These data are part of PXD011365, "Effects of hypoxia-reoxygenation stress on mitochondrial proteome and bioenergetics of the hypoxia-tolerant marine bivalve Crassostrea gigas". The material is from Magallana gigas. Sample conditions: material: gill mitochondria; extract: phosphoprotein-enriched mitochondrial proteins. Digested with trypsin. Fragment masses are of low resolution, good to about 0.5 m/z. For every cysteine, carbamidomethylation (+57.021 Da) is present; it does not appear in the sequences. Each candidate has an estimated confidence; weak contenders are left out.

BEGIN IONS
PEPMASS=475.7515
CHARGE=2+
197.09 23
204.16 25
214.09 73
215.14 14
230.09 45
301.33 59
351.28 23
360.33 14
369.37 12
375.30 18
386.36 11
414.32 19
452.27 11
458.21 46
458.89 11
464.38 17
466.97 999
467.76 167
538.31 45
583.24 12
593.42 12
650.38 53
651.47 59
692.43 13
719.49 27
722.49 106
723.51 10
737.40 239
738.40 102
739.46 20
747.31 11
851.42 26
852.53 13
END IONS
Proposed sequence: VNSGELFGK [0.99]
Precursor mass error: +1.6 ppm
Explained intensity: 70%
Cleavages seen: 5 of 8
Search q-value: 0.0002
Source protein: Peroxiredoxin-5 (CGI_10027917, K1R7F8)
Neutral mass: 949.488 Da
Order not shown by the fragments: G4-L6, G8-K9
Assignments:
precursor-H2O^2+	466.97
y7	737.40
y7 isotope	738.40
b2	214.09
b3	301.33
y6	650.38
y8	851.42
y2	204.16
y3	351.28
b2-NH3	197.09
y8 isotope	852.53